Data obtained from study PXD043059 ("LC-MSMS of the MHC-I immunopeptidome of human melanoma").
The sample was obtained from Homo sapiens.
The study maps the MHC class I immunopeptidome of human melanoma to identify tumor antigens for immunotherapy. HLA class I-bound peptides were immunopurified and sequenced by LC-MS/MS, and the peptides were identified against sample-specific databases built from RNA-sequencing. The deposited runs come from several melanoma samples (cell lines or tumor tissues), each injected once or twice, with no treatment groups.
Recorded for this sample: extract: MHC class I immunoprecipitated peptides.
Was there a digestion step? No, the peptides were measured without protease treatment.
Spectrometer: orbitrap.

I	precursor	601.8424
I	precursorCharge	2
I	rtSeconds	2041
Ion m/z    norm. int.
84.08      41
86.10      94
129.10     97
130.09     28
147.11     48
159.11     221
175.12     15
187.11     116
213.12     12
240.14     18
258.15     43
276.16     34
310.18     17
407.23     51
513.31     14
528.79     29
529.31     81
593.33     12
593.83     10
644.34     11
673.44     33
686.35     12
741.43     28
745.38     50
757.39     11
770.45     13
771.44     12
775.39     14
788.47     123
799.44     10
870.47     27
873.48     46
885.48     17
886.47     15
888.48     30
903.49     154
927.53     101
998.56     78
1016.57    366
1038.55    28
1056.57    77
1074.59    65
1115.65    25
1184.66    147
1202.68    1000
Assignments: y1 (147.11); y2 (276.16); y5 (673.44); y6 (788.47); y7 (903.49); y8 (1016.57); y9 (1115.65); b2 (187.11); b6 (686.35); b7 (799.44); b8 (927.53); b9 (1056.57); b9^2+ (528.79); y1-H2O (129.10); y1-NH3 (130.09); y2-H2O (258.15); y6-H2O (770.45); y6-NH3 (771.44); y7-H2O (885.48); y7-NH3 (886.47); y8-H2O (998.56); a2 (159.11); precursor-NH3^2+ (593.33); precursor (1202.68); internal DRLK (513.31); imm. K-NH3 (84.08); imm. L/I (86.10)
Sequence: SVIDDRLKEK
Confidence: confident, 99%
Modifications: none | Calculated monoisotopic mass: 1201.6667 Da | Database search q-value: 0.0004 | Species: Homo sapiens | Neutral mass: 1201.670 Da